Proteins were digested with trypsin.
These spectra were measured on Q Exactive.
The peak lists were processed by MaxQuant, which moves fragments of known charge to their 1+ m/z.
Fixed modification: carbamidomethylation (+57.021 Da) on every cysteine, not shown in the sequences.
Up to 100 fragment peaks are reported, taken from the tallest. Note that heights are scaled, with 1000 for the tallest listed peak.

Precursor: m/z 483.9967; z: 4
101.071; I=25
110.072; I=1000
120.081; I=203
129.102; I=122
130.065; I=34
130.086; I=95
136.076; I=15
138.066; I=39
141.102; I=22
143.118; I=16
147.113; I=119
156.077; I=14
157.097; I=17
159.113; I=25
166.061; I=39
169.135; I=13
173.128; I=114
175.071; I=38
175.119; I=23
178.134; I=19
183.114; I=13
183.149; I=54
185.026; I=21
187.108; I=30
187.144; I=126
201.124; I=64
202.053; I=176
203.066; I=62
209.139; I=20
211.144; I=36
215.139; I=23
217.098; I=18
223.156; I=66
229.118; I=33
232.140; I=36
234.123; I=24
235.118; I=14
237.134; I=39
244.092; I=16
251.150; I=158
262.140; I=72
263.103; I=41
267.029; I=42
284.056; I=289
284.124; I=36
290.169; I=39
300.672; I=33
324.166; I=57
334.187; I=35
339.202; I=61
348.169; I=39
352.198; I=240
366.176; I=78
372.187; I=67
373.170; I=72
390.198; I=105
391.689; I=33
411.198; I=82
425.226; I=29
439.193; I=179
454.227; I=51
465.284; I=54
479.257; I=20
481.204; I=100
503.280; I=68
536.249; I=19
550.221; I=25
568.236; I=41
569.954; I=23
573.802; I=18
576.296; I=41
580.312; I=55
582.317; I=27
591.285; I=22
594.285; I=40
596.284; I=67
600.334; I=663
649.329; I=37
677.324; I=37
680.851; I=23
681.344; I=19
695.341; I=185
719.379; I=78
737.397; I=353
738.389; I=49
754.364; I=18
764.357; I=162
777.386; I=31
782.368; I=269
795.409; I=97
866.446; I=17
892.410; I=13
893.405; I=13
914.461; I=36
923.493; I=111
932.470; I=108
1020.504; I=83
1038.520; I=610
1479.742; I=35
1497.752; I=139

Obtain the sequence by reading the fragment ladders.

The precursor's neutral mass is 1931.958 Da, given m/z 483.9967 and charge 4+.

Reading from the C-terminal end, the y series starts at water plus a proton (19.018):
y1 147.113: +128.095 = K
y2 262.140: +115.027 = D
y3 390.198: +128.058 = Q
y4 503.280: +113.082 = L/I
y5 600.334: +97.054 = P
y6 737.397: +137.063 = H
y? 923.493: +186.096 = a gap that fits W, or S + V (order open)
y? 1038.520: +115.027 = D
Gap between the last y ion and the whole peptide (MH+): 894.44 = a stretch of undetermined residues

The b ladder begins at 1.007 (a proton) and is read from the N-terminus:
b2 215.139: +214.132 = a gap that fits L/I + T (order open)
b3 352.198: +137.059 = H
b4 465.284: +113.086 = L/I
b5 580.312: +115.028 = D
b6 695.341: +115.029 = D
b7 782.368: +87.027 = S

Joining the ladders at b 782.368 and y 1038.520: 113.08 = L/I

The steps fix (214.132 Da)HLDDSLD(186.096 Da)HPLQDK, where a mass stands for residues that they leave open. L is written for L/I.

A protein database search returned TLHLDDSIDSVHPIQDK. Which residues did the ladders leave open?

TL accounts for the 214.132 gap (calc. 214.132).
SV accounts for the 186.096 gap (calc. 186.100).
Whole peptide: calculated 1931.959 Da, measured 1931.958.

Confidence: almost certain, 99%
Fragment assignments: 147.113 y1; 262.140 y2; 390.198 y3; 503.280 y4; 600.334 y5; 300.672 y5++; 737.397 y6; 923.493 y8; 1038.520 y9; 576.296 y10++; 677.324 y12++; 215.139 b2; 352.198 b3; 465.284 b4; 580.312 b5; 695.341 b6; 348.169 b6++; 782.368 b7; 391.689 b7++; 596.284 b16+++; 129.102 y1-H2O; 130.086 y1-NH3; 372.187 y3-H2O; 373.170 y3-NH3; 582.317 y5-H2O; 719.379 y6-H2O; 1020.504 y9-H2O; 334.187 b3-H2O; 764.357 b7-H2O; 187.144 a2; 159.113 int SV-CO; 173.128 int SI-CO; 175.071 int DS-CO; 183.114 int SI-H2O; 183.149 int PI-CO; 187.108 int SV; 201.124 int SI; 203.066 int DS; 209.139 int VH-CO; 211.144 int PI; 223.156 int LH-CO; 229.118 int LD; 235.118 int HP; 237.134 int VH; 244.092 int QD; 251.150 int LH; 324.166 int SVH; 339.202 int PIQ; 366.176 int HLD; 439.193 int DSVH; 454.227 int PIQD; 479.257 int LHLD; 481.204 int HLDD; 101.071 immonium Q; 110.072 immonium H